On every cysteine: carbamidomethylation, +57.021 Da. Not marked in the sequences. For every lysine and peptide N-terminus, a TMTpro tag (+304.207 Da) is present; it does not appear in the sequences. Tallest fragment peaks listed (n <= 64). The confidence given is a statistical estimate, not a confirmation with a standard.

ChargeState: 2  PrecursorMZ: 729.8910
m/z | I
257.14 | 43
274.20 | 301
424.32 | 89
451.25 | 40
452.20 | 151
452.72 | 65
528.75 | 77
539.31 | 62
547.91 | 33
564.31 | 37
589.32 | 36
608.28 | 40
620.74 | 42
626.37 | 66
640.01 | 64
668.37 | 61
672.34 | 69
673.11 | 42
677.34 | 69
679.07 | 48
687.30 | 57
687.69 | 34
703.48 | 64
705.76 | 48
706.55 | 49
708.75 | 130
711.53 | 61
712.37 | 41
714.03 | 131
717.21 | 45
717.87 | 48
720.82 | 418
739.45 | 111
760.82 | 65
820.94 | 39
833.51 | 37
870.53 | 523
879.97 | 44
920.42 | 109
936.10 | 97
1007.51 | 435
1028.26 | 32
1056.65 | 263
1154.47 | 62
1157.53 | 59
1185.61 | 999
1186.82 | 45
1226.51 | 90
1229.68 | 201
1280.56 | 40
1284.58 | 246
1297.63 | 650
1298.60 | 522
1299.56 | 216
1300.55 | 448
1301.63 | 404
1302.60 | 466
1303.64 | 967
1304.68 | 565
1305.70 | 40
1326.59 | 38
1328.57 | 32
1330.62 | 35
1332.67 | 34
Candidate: FSSLMWEVR (very high, 99%)
Modified residues: only the fixed ones
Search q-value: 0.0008
Protein: PH-interacting protein (Phip, Q8VDD9)
Protein's organism: Mus musculus
Measured neutral mass: 1457.767 Da
Residues the ladder does not order: none
Peaks accounted for: 257.14 is y2-NH3, 274.20 is y2, 424.32 is a1, 452.20 is b1, 539.31 is b2, 589.32 is y4, 608.28 is b3-H2O, 626.37 is b3, 703.48 is y5-NH3, 711.53 is a4, 720.82 is precursor-H2O++, 739.45 is b4, 833.51 is y6, 870.53 is b5, 920.42 is y7, 1007.51 is y8, 1056.65 is b6, 1185.61 is b7, 1284.58 is b8

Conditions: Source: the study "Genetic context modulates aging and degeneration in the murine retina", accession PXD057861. Taxon: Mus musculus. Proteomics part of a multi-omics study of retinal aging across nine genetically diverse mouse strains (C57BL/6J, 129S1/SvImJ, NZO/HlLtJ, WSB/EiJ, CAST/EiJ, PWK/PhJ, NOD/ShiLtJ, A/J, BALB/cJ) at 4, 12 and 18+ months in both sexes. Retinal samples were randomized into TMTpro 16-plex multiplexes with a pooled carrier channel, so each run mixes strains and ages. The sample: material: retina; mixed conditions: nine mouse strains at 4, 12 and 18 months, both sexes, plus pooled carrier channel. Proteins were proteolysed with trypsin. Instrument = Orbitrap Eclipse; fragmentation = CID. The fragment scans are low resolution (about ±0.5 m/z).